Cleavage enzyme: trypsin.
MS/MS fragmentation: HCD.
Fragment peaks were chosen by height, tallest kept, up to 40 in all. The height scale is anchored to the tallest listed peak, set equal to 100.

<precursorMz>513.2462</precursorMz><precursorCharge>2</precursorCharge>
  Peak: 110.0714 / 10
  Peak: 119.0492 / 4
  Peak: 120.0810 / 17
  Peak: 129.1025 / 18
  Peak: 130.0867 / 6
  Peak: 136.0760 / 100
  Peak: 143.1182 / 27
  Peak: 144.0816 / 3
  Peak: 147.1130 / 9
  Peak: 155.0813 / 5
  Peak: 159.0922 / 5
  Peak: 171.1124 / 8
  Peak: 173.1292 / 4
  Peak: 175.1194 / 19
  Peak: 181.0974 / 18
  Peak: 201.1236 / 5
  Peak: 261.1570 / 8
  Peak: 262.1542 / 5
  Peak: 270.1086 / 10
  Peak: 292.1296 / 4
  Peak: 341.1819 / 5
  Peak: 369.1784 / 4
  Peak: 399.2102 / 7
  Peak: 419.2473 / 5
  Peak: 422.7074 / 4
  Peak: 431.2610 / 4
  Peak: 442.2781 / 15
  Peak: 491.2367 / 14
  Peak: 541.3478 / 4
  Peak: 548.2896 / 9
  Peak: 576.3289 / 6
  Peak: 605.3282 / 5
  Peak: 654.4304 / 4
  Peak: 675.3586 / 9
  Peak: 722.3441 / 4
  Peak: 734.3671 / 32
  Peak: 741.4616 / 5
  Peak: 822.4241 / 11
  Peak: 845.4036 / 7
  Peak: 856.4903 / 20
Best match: YQWEIMR
Confidence: high
Close rivals: none in contention
PTMs: none
Elemental formula: C47H68N12O12S
Calculated monoisotopic mass: 1024.4800 Da
Explained intensity: 40%
Cleavages seen: 4 of 6
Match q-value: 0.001
Order not fixed by the main ion series: Y1-Q2, I5-M6
Ion assignments:
y1 175.1194
y3 419.2473
y4 548.2896
y5 734.3671
b2 292.1296
y6-NH3 845.4036
y6-H2O++ 422.7074
imm. Y 136.0760
imm. W 159.0922
Probably mixed in: AVDSLVPIGR (2+, m/z 513.80): b2 171.1124, y4 442.2781, y5 541.3478, y6 654.4304, y7 741.4616, y8 856.4903